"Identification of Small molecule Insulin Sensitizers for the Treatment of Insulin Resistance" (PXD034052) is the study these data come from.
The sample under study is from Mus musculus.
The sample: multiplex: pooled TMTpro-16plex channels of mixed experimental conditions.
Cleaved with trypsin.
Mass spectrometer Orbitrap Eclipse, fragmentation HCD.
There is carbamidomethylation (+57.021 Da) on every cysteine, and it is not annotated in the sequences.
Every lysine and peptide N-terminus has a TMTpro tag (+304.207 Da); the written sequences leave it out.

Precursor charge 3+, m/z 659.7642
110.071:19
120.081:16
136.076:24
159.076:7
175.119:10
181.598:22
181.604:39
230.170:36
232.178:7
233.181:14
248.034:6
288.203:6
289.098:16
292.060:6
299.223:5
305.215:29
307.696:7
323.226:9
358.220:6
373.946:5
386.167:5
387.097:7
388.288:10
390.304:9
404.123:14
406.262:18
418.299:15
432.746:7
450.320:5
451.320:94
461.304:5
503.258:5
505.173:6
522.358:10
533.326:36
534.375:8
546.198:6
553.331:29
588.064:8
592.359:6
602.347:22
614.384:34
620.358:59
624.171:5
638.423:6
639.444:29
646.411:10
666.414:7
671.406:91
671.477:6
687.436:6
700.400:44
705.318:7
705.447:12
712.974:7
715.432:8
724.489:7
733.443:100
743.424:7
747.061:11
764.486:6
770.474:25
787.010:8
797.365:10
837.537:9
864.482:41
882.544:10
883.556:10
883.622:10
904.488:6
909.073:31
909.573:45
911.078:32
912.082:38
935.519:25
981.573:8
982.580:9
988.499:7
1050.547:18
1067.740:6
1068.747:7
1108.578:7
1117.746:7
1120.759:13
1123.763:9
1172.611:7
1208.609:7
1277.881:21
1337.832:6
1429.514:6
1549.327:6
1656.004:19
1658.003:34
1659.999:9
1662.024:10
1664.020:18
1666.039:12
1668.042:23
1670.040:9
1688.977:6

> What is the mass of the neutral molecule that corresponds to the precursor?
Multiplying (m/z − 1.00728) by 3 gives a neutral mass of 1976.271 Da.

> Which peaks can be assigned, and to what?
y1 +K: 451.320
y2 +K: 883.622
y4 +AL: 1067.740
y4(2+): 534.375
y6 +PL: 1277.881
y6(2+): 639.444
y7(2+) +F: 712.974
b1 +T: 406.262
b2 +F: 553.331
b3 +F: 700.400
b6 +PLA: 981.573
immonium F: 120.081
tag ion: 305.215
b6 iso1: 982.580
y4 iso1: 1068.747

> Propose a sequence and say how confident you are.
TFFPLALKK, almost certain

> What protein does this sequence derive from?
Zinc finger C2HC domain-containing protein 1A (Zc2hc1a, Q8BJH1), residues 25 to 33.

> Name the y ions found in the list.
y1, y2, y4, y6 and y7.

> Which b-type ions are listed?
b1, b2, b3 and b6.